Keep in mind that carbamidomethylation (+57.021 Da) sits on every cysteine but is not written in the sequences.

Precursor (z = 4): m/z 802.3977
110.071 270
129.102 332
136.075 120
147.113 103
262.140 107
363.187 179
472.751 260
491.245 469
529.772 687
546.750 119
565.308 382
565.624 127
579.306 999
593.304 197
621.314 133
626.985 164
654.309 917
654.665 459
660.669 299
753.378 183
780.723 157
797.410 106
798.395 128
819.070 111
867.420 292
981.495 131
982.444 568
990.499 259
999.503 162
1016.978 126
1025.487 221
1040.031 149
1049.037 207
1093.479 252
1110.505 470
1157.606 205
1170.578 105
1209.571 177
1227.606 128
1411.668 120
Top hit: IGLKHEEHNVPTTHTTTTVQDNVYGATDK (confident)
Formula: C137H216N40O49
Mass error: -0.7 ppm
Bond coverage: 16 of 28
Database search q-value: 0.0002
From protein: (rape) hypothetical protein (DARMORV10_C05P48830.1, A0A816LR41)
Residues: 44-72
Taxon: Brassica napus
Neutral mass: 3205.562 Da
Stretches of unproven order: I1-H8, P11-H14, G25-A26
Assigned peaks: 110.071 [imm(H)]; 129.102 [y1-H2O]; 136.075 [imm(Y)]; 147.113 [y1]; 262.140 [y2]; 363.187 [y3]; 472.751 [b8^2]; 491.245 [y5]; 529.772 [b9^2]; 546.750 [y10-H2O^2]; 565.624 [b15^3]; 579.306 [b10^2]; 654.309 [y6]; 753.378 [y7]; 780.723 [b21^3]; 797.410 [b14^2]; 867.420 [y8]; 982.444 [y9]; 990.499 [b18-H2O^2]; 999.503 [b18^2]; 1016.978 [y19-NH3^2]; 1025.487 [y19^2]; 1040.031 [b19-H2O^2]; 1049.037 [b19^2]; 1093.479 [y10-NH3]; 1110.505 [y10]; 1157.606 [b10]; 1170.578 [b21^2]; 1209.571 [y11]; 1227.606 [b22^2]; 1411.668 [y13]

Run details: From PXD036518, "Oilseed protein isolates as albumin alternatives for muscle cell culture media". Experimental condition: organism: Brassica napus; material: rapeseed protein isolate; extract: alkaline extraction, acid precipitation, soluble at pH 7.2, ultrafiltration 3 kDa. The sample was digested using trypsin. Fragment spectra were generated by HCD and measured on Orbitrap Exploris 480.